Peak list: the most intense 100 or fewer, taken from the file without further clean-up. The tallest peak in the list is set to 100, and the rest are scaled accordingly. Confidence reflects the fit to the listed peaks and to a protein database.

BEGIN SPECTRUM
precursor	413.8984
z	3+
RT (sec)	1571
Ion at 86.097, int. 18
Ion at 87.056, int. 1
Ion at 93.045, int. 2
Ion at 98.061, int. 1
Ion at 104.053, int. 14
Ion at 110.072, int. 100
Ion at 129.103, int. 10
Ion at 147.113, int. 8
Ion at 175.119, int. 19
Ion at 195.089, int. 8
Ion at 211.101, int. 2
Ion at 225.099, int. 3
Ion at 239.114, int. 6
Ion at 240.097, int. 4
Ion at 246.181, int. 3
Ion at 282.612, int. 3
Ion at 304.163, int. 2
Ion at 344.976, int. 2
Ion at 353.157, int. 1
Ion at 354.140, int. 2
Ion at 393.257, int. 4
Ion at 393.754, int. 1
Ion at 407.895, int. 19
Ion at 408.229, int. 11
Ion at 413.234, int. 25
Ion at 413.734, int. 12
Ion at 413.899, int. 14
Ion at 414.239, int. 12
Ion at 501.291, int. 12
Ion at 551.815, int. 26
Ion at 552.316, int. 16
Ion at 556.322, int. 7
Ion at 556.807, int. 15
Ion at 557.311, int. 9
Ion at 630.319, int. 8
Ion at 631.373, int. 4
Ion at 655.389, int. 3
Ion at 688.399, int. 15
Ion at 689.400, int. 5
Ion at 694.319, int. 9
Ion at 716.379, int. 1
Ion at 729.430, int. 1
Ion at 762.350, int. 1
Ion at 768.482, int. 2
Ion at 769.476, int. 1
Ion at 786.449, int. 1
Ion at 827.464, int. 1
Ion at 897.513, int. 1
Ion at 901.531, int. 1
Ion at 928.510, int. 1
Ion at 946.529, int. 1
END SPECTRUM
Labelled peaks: [(175.119, "y1 +R"), (304.163, "y2 +E"), (393.257, "y6^2"), (501.291, "y8^2 +SE"), (551.815, "y9^2 +T"), (239.114, "b2 +HT"), (556.322, "y4-NH3"), (655.389, "y5-NH3"), (897.513, "y7-NH3"), (407.895, "prec-H2O^3"), (413.899, "prec^3"), (86.097, "L/I immonium"), (110.072, "H immonium"), (408.229, "prec-H2O^3 13C"), (552.316, "y9^2 13C")]
Sequence: HTSELVLRER
Certainty: secure, 99%
Bond coverage: 5 of 9 | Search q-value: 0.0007 | Protein match: RNA-binding protein 45 (Rbm45, Q8BHN5) | Protein's organism: Mus musculus

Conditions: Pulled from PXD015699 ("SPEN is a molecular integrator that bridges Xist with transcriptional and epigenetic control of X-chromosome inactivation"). Taxonomy: Mus musculus. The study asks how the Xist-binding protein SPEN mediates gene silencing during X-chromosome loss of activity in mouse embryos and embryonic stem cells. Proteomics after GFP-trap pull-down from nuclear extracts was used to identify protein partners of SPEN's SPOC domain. The sample: material: nuclear extract; extract: GFP-trap immunoprecipitate. The peptides result from digestion with trypsin. MS/MS on Q Exactive HF-X, fragmentation by HCD.